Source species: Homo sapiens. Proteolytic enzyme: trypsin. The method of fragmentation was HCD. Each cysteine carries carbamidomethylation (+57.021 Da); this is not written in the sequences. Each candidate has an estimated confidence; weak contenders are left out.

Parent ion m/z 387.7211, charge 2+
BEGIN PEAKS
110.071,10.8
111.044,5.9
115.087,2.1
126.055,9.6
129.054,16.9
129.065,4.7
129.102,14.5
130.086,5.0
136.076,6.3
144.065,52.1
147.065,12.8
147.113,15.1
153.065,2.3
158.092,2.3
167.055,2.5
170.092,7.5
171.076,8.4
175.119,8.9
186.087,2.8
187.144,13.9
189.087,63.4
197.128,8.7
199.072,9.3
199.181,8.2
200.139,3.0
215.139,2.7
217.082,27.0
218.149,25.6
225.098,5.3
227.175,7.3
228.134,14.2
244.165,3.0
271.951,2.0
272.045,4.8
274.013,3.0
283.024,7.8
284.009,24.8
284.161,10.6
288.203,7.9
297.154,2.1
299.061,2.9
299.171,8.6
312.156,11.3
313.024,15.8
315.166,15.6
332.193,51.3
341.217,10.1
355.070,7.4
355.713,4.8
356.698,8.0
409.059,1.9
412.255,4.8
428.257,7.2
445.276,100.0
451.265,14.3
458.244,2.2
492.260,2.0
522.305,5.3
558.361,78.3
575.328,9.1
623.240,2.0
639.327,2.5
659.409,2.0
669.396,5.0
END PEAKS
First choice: DTIINAK (99%)
Mods: none; Chemical formula: C33H59N9O12; Calculated monoisotopic mass: 773.4283 Da; Precursor mass error: -0.9 ppm; Cleavages seen: 6 of 6; Observed mass: 773.428 Da; Residues whose order the peaks leave open: none
Ions assigned: y1-H2O 129.10, y1-NH3 130.09, y1 147.11, int. NA-CO 158.09, int. NA 186.09, int. TI-CO 187.14, a2 189.09, int. TI-H2O 197.13, b2-H2O 199.07, int. II-CO 199.18, y2-H2O 200.14, int. TI 215.14, b2 217.08, y2 218.15, int. II 227.18, int. IN 228.13, int. INA 299.17, b3-H2O 312.16, y3-NH3 315.17, y3 332.19, int. IIN 341.22, int. IINA 412.26, y4 445.28, y5 558.36, y6 659.41